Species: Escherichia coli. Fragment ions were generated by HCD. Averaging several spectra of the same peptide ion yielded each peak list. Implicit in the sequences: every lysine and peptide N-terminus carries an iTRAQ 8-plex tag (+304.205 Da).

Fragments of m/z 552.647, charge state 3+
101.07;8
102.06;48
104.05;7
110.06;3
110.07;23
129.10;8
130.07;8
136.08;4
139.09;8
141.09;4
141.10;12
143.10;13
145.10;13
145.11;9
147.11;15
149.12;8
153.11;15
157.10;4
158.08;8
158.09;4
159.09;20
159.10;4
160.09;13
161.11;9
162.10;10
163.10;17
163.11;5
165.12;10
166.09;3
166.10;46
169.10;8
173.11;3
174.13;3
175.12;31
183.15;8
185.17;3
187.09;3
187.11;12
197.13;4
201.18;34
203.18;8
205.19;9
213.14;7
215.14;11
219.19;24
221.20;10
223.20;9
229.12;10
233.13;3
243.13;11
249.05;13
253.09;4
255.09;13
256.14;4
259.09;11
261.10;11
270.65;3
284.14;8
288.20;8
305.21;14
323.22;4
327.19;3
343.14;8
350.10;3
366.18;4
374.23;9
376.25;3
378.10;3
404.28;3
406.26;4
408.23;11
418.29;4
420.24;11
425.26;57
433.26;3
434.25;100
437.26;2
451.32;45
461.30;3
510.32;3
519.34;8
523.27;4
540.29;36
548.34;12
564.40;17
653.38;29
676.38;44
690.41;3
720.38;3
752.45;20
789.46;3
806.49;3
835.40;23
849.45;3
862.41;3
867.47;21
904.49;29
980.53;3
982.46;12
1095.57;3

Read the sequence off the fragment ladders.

The 3+ precursor ion, m/z 552.647, has neutral mass 1654.919 Da.

y ladder from the C-terminus, baseline water + proton = 19.018:
y1 175.12: +156.10 = R
y2 288.20: +113.08 = L/I
y3 425.26: +137.06 = H
y4 540.29: +115.03 = D
y5 653.38: +113.09 = L/I
y6 752.45: +99.07 = V
y7 867.47: +115.02 = D
From the last y ion to the whole peptide (MH+): 788.46 = a stretch of undetermined residues

b ions read from the N-terminal end; the starting point is a proton (1.007):
b1 434.25: +433.24 = E with the terminal +304.21
b3 676.38: +242.13 = perhaps E + L/I (order unknown)
b4 789.46: +113.08 = L/I
b5 904.49: +115.03 = D

What the steps support is E<gap 242.13>LDVLDHLR; they leave the rest open. Leu and Ile weigh the same, so both are written L.

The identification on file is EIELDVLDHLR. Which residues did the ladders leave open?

242.13 = IE (calculated 242.127)
Calculated mass 1654.920 Da; observed 1654.919 Da.

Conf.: confident, 99%
Ions assigned: 102.06: E immonium; 110.07: H immonium; 158.09: y1-NH3; 175.12: y1; 213.14: y3²⁺; 270.65: y4²⁺; 288.20: y2; 305.21: whole tag; 327.19: y5²⁺; 366.18: int. LDH; 408.23: y3-NH3; 425.26: y3; 434.25: b1; 519.34: a2; 523.27: y4-NH3; 540.29: y4; 653.38: y5; 676.38: b3; 752.45: y6; 789.46: b4; 867.47: y7; 904.49: b5